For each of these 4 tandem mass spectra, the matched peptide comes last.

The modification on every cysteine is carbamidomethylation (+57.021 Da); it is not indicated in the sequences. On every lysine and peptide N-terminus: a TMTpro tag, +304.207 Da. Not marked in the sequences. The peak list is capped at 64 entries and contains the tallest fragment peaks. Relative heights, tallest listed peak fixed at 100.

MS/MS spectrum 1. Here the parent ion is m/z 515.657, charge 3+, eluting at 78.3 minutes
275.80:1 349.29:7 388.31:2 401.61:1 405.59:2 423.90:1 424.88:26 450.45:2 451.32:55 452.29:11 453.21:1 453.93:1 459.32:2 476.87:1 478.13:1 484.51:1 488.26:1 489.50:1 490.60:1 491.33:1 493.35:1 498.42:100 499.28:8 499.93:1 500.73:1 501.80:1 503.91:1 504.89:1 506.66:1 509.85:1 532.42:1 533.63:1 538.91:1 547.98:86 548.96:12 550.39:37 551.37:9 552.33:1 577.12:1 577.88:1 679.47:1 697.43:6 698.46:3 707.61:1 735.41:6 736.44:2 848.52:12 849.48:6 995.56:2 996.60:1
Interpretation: SLTELFVK
Certainty: high, 99%
Also possible: none found
Annotated peaks: 451.32: y1, 550.39: y2, 697.43: y3, 735.41: b4, 848.52: b5, 995.56: b6

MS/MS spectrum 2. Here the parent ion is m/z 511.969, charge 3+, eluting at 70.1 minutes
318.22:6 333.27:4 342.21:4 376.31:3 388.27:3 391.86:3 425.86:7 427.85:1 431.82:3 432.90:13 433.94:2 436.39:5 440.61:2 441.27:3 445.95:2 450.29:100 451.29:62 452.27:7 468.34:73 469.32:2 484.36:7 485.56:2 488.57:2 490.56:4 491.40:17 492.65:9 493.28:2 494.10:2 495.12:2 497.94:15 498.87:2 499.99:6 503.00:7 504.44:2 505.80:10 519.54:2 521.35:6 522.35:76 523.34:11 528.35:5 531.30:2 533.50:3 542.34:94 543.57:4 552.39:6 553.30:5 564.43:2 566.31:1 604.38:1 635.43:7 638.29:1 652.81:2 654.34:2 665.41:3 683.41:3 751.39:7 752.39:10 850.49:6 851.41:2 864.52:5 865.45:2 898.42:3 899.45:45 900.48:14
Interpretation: EGFNFLAK
Certainty: fairly high, 90%
Also possible: none found
Annotated peaks: 318.22: y3 2+, 522.35: y2, 635.43: y3, 752.39: b4, 899.45: b5

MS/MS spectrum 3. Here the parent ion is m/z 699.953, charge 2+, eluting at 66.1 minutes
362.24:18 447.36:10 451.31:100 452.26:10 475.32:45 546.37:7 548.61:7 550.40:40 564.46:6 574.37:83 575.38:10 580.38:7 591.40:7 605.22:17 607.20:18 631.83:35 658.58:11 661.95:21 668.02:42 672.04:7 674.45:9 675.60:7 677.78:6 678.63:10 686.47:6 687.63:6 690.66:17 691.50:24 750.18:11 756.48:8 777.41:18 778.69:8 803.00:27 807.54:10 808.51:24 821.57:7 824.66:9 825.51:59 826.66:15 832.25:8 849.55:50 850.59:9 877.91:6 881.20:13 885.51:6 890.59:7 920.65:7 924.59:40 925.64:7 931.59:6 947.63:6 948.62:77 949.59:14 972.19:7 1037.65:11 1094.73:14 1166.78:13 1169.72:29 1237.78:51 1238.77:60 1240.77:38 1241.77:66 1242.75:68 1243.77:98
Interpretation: GLVQFVK
Certainty: high, 99%
Also possible: none found
Annotated peaks: 362.24: b1, 451.31: y1, 475.32: b2, 550.40: y2, 574.37: b3, 575.38: b3 isotope, 808.51: y4-NH3, 825.51: y4, 924.59: y5, 931.59: b6-NH3, 1037.65: y6

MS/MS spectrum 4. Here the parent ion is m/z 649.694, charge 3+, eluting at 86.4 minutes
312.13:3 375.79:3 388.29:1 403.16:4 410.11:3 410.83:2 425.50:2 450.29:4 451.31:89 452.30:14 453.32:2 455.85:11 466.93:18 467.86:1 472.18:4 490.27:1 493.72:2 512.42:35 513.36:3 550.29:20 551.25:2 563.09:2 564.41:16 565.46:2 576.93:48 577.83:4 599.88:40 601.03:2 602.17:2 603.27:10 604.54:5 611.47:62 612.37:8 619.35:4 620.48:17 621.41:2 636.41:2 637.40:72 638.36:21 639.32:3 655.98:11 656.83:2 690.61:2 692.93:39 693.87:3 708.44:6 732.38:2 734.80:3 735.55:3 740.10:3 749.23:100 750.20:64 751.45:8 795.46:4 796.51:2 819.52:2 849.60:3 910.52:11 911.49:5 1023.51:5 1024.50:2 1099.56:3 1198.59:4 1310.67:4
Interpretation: NALFCLESAWK
Certainty: fairly high, 90%
Also possible: none found
Annotated peaks: 637.40: y2, 708.44: y3, 795.46: y4, 1310.67: b9

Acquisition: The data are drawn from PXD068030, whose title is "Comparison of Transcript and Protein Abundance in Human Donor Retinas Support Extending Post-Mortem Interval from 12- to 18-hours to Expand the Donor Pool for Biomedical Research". The sample was taken from Homo sapiens. Proteins were cut into peptides with trypsin. Recorded with CID fragmentation (instrument: Orbitrap Eclipse).